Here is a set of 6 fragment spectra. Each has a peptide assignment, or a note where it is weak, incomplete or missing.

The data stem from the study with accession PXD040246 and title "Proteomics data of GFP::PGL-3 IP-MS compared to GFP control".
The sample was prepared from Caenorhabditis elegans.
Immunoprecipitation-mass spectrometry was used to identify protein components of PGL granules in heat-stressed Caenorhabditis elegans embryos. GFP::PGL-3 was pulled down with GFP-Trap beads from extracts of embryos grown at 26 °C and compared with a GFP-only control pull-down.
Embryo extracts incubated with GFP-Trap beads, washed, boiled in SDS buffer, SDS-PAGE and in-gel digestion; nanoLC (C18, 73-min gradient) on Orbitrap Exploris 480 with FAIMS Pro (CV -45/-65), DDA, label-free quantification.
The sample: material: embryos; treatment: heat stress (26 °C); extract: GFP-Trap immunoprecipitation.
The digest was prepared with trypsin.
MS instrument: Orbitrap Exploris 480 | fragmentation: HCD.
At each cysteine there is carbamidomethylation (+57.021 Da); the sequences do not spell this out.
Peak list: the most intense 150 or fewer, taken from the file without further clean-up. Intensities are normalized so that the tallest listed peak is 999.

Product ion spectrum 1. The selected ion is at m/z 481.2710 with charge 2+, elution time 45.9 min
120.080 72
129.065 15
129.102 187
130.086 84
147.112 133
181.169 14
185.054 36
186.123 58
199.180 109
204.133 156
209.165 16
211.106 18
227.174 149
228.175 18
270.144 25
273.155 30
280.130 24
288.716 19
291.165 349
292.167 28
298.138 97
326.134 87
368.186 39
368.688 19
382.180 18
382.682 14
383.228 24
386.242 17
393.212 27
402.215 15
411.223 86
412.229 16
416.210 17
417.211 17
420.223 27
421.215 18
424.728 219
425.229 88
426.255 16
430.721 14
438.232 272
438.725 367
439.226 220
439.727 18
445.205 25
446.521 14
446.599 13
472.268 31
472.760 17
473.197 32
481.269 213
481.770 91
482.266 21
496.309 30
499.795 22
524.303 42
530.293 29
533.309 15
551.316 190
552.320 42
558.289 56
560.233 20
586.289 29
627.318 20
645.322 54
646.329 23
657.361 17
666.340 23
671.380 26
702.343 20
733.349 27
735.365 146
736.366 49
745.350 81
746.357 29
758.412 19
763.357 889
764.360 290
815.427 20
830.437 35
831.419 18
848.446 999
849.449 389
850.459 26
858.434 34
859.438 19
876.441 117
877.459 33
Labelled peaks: 291.165 y3, 438.232 y4, 481.269 p²⁺, 551.316 y5, 129.102 y1-H2O, 147.112 y1, 298.138 b3, 481.770 p²⁺ M+1, 411.223 b4, 130.086 y1-NH3, 120.080 imm(F), 552.320 y5 M+1, 524.303 b5, 472.268 p-H2O²⁺, 273.155 y3-H2O, 496.309 a5, 292.167 y3 M+1, 393.212 b4-H2O, 420.223 y4-H2O, 671.380 b6, 270.144 a3, 383.228 a4, 280.130 b3-H2O, 815.427 b8, 211.106 y4-NH3²⁺, 657.361 internal PELIFG, 472.760 p-NH3²⁺, 412.229 b4 M+1, 533.309 y5-H2O
Best hit: APELIFGSK
Match confidence: 0.70
Also possible: APELLFGSK, probability 0.10; another sequence or form, probability 0.20
I/L variants: identical fragment masses.

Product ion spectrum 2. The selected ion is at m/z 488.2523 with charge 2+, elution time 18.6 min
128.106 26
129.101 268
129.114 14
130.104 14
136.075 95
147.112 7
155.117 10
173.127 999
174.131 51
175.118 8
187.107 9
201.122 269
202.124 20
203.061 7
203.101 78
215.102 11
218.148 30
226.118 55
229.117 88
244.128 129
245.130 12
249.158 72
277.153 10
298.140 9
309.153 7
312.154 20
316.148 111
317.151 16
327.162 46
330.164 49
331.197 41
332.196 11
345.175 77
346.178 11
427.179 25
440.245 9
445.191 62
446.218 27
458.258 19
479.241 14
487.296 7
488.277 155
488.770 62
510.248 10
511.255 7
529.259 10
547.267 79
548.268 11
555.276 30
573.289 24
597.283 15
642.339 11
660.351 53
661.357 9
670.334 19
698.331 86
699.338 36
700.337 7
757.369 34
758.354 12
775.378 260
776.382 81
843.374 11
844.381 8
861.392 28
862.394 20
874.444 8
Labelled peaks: nothing assigned
Best hit: none found

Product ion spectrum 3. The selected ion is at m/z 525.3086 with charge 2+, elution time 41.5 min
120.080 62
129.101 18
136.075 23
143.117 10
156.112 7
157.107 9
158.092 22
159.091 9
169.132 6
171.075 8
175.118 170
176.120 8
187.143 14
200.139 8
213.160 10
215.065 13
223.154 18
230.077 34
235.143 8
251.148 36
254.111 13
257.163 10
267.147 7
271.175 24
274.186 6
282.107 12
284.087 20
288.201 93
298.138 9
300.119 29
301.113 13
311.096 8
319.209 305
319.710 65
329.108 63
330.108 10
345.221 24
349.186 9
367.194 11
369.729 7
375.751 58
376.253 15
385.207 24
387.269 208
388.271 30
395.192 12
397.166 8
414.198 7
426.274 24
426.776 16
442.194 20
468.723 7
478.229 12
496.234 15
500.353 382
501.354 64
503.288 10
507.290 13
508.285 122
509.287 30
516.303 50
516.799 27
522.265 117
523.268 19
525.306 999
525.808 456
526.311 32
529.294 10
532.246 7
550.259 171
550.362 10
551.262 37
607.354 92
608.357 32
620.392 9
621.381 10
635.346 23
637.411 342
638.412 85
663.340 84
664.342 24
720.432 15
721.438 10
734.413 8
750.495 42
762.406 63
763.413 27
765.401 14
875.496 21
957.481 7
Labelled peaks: nothing assigned
Best hit: none found

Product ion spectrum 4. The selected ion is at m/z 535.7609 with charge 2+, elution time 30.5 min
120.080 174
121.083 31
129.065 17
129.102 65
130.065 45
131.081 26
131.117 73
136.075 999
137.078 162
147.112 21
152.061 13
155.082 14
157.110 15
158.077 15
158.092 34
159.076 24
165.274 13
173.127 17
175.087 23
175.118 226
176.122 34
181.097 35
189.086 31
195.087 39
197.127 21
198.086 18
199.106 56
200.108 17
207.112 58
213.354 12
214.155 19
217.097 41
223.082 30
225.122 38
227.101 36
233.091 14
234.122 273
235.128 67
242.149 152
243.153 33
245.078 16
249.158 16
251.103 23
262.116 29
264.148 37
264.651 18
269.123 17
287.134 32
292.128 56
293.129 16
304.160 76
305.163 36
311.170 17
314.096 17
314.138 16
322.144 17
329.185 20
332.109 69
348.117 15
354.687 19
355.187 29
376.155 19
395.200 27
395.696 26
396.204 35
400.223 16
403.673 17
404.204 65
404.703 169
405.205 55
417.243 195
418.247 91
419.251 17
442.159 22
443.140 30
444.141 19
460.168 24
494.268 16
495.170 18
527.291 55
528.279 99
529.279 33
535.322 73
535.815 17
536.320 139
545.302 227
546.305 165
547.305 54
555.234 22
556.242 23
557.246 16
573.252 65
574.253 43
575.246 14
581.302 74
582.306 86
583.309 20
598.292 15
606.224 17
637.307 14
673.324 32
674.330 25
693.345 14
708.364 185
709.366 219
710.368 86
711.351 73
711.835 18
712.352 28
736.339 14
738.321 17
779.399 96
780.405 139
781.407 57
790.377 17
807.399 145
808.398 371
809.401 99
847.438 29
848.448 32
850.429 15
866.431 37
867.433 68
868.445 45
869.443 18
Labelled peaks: nothing assigned
Best hit: no peptide assigned

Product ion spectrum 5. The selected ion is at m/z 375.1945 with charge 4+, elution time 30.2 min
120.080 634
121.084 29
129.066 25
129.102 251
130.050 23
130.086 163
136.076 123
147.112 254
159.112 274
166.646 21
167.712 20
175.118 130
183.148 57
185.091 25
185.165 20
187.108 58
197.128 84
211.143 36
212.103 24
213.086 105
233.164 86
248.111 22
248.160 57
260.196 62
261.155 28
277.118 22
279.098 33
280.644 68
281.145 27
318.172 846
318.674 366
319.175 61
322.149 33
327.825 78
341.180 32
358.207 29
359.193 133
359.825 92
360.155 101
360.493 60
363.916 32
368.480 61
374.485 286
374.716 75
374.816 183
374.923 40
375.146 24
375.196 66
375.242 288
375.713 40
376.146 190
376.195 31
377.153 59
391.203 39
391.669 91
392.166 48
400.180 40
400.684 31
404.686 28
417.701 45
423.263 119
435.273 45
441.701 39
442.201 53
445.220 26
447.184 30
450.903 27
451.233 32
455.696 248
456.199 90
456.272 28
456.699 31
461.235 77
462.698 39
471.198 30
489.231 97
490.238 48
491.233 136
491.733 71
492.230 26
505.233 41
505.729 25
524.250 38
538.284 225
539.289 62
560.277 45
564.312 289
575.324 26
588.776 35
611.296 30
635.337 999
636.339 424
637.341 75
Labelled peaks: nothing assigned
Best hit: unknown

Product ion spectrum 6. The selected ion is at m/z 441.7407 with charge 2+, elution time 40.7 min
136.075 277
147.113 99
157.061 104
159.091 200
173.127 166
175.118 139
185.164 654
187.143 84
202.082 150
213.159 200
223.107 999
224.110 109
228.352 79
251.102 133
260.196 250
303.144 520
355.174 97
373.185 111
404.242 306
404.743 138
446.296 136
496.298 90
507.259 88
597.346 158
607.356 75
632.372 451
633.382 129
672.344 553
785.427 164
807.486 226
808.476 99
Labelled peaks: 223.107 a2, 632.372 y5, 136.075 imm(Y), 260.196 y2, 159.091 imm(W), 446.296 y4, 251.102 b2, 633.382 y5 M+1, 373.185 internal WSV, 224.110 a2 M+1, 147.113 y1, 355.174 internal WSV-H2O
Best hit: SYWSVLK
Match confidence: 0.75
Also possible: another sequence or form, probability 0.25